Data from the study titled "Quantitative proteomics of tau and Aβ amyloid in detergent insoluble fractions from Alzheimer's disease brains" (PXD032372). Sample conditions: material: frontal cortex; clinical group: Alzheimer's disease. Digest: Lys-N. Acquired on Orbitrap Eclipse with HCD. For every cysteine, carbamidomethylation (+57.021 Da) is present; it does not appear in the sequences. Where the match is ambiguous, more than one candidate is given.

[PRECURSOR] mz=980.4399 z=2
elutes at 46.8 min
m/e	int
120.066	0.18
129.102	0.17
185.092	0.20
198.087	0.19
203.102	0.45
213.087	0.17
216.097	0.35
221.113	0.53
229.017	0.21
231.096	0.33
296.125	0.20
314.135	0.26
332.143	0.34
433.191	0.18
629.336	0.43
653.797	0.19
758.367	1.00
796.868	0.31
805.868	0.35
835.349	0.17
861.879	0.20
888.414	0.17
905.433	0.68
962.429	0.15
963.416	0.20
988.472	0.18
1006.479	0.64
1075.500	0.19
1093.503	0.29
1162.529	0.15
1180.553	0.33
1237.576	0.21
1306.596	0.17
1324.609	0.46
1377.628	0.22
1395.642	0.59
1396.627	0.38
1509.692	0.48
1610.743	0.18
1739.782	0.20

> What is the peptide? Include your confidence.
KSENGLEFTSSGSANTETT 0.99

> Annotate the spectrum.
120.066 [y1] | 221.113 [y2] | 629.336 [b6] | 758.367 [b7] | 905.433 [b8] | 1006.479 [b9] | 1093.503 [b10] | 1180.553 [b11] | 1237.576 [b12] | 1324.609 [b13] | 1395.642 [b14] | 1509.692 [b15] | 1610.743 [b16] | 805.868 [b16^2] | 1739.782 [b17] | 203.102 [y2-H2O] | 332.143 [y3-H2O] | 433.191 [y4-H2O] | 888.414 [b8-NH3] | 988.472 [b9-H2O] | 1075.500 [b10-H2O] | 1162.529 [b11-H2O] | 1306.596 [b13-H2O] | 653.797 [b13-H2O^2] | 1377.628 [b14-H2O] | 796.868 [b16-H2O^2] | 861.879 [b17-NH3^2] | 198.087 [int NT-H2O] | 213.087 [int TE-H2O] | 216.097 [int NT] | 231.096 [int TE]

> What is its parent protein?
Non-selective voltage-gated ion channel VDAC1 (VDAC1, P21796), residues 34 to 52.

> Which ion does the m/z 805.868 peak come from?
For m/z 805.868, the assignment is b16^2: the first 16 residues (KSENGLEFTSSGSANT), charge 2+.

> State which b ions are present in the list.
b6, b7, b8, b9, b10, b11, b12, b13, b14, b15, b16 and b17.